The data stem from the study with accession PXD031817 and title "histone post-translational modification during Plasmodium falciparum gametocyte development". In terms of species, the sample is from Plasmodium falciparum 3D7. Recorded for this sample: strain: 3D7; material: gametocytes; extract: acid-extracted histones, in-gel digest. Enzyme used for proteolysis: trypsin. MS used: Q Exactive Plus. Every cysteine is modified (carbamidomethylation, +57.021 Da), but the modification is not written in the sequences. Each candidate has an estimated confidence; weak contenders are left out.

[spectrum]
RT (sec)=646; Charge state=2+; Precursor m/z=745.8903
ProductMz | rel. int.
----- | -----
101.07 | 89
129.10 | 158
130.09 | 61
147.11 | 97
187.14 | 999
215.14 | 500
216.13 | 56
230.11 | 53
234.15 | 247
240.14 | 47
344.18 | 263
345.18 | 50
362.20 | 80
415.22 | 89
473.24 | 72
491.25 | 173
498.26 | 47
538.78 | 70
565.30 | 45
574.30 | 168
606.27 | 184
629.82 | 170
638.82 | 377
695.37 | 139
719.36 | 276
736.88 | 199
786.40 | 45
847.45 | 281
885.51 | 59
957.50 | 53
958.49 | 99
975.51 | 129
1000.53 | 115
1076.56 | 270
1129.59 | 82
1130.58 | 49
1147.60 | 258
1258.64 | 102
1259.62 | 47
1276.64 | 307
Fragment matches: 101.07 imm. Q | 129.10 y1-18 | 130.09 y1-17 | 147.11 y1 | 187.14 a2 | 215.14 b2 | 216.13 y2-18 | 230.11 int TQ | 234.15 y2 | 344.18 b3 | 345.18 y3-17 | 362.20 y3 | 415.22 b4 | 473.24 y4-18 | 491.25 y4 | 498.26 b5-18 | 538.78 y9^2 | 565.30 b10^2 | 574.30 y10^2 | 606.27 y5 | 629.82 y11-18^2 | 638.82 y11^2 | 695.37 y12^2 | 719.36 y6 | 736.88 p-18^2 | 847.45 y7 | 885.51 b8 | 957.50 y8-18 | 958.49 y8-17 | 975.51 y8 | 1000.53 b9 | 1076.56 y9 | 1130.58 y10-17 | 1147.60 y10 | 1258.64 y11-18 | 1259.62 y11-17 | 1276.64 y11
Putative peptide: TLEATQKLDEQSK 0.99
Molecular formula: C62H107N17O25; Precursor mass error: +2.4 ppm; Explained intensity: 97%; From protein: Gamete egress and sporozoite traversal protein, putative (PF3D7_1449000, Q8IKY4); Protein positions: 178-190; Observed mass: 1489.766 Da